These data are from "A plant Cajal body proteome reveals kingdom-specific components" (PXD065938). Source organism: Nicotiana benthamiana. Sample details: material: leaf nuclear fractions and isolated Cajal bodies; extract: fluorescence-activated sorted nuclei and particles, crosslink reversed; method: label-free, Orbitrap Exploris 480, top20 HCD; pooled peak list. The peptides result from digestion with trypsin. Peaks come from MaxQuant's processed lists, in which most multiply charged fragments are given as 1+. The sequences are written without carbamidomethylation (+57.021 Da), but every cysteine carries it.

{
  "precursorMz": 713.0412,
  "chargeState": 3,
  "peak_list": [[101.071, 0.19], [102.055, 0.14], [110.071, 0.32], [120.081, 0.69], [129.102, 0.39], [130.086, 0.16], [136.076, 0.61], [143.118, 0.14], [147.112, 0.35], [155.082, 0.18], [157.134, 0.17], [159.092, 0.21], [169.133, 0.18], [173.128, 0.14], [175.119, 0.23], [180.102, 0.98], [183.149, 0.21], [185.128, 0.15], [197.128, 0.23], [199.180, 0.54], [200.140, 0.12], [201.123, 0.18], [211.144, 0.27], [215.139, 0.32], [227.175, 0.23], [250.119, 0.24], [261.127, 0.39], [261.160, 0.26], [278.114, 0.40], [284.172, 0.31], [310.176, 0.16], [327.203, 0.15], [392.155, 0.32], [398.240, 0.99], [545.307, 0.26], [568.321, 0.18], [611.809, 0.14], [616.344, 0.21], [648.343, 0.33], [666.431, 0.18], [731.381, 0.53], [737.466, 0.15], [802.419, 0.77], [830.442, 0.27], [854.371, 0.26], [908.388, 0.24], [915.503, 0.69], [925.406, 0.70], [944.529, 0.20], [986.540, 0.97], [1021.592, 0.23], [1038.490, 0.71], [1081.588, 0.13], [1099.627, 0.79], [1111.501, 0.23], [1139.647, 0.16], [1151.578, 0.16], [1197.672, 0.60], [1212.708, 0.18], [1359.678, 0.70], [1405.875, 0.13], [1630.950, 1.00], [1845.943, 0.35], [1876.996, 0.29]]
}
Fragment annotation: y1 147.112, y2 284.172, y5 568.321, y6 731.381, y7 802.419, y8 915.503, y9 986.540, y10 1099.627, y11 1212.708, y18 1876.996, b2 261.127, b8 854.371, b9 925.406, b10 1038.490, b11 1151.578, y1-H2O 129.102, y1-NH3 130.086, b2-CH4SO 197.128, b9-NH3 908.388, Imm-H 110.071, Imm-Y 136.076
Best hit: LM(ox)YTNSGAAILALAYNAVHK
Confidence: very strong, 99%
PTMs: oxidation on M2; Formula: C96H153N25O28S; Residues the ladder does not order: L1-M2, Y3-A8, N16-V18